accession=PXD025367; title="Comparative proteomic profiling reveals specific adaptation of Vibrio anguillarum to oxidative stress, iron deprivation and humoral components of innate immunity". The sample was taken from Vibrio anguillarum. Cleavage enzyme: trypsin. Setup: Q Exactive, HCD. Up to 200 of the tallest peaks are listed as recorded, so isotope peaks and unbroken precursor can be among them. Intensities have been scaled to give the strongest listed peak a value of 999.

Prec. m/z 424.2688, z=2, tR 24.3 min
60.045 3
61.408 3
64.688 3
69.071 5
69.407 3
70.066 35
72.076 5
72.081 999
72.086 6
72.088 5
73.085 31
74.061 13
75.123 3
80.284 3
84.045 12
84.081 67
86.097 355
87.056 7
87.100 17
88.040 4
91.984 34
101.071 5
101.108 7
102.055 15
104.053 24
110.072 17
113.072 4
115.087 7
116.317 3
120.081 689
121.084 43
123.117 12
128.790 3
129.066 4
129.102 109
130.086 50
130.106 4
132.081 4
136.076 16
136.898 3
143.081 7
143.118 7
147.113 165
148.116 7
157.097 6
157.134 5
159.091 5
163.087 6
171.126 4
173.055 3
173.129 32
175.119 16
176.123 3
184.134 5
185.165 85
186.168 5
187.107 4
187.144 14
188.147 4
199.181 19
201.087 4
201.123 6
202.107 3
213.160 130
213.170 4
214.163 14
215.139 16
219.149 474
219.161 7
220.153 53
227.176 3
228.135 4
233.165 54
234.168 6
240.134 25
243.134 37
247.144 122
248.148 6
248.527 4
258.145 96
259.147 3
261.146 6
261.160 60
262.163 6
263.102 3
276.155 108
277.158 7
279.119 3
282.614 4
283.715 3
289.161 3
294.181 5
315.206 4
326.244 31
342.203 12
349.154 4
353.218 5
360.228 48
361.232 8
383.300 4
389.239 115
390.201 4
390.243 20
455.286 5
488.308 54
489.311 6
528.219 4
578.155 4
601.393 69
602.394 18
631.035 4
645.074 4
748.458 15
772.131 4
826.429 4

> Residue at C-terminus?
K, that is, lysine.

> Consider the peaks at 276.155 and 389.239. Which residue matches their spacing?
That is a gap of 113.084, so it matches leucine or isoleucine (L/I) (residue mass 113.084).

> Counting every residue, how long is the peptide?
It has 7 residues.

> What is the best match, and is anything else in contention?
VFIVLEK
Match confidence: confident

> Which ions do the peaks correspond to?
  72.08 imm V
  120.08 imm F
  219.15 a2
  86.10 imm L/I
  147.11 y1
  213.16 IV internal
  247.14 b2
  389.24 y3
  129.10 y1-18
  276.16 y2
  258.15 y2-18
  185.17 IV-28 internal
  601.39 y5
  84.08 imm K-17
  261.16 FI internal
  233.17 FI-28 internal
  488.31 y4
  220.15 a2 isotope
  130.09 y1-17
  360.23 b3
  121.08 imm F isotope
  243.13 LE internal
  326.24 IVL internal
  73.09 imm V isotope
  390.24 y3 isotope
  602.39 y5 isotope
  87.10 imm L/I isotope
  215.14 LE-28 internal
  102.06 imm E
  748.46 y6
  214.16 IV internal isotope
  84.05 imm E-18
  342.20 VLE internal
  361.23 b3 isotope
  101.11 imm K
  148.12 y1 isotope
  277.16 y2 isotope
  489.31 y4 isotope
  262.16 FI internal isotope
  248.15 b2 isotope
  234.17 FI-28 internal isotope
  186.17 IV-28 internal isotope
  455.29 IVLE internal
  130.11 y1-18 isotope
  259.15 y2-18 isotope

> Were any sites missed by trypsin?
The peptide contains none.

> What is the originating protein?
Biosynthetic arginine decarboxylase (speA, A0AAW4AKP9), residues 176 to 182.

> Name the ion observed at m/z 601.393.
The peak at m/z 601.393 belongs to y5, i.e. the last 5 residues (IVLEK), charge 1+.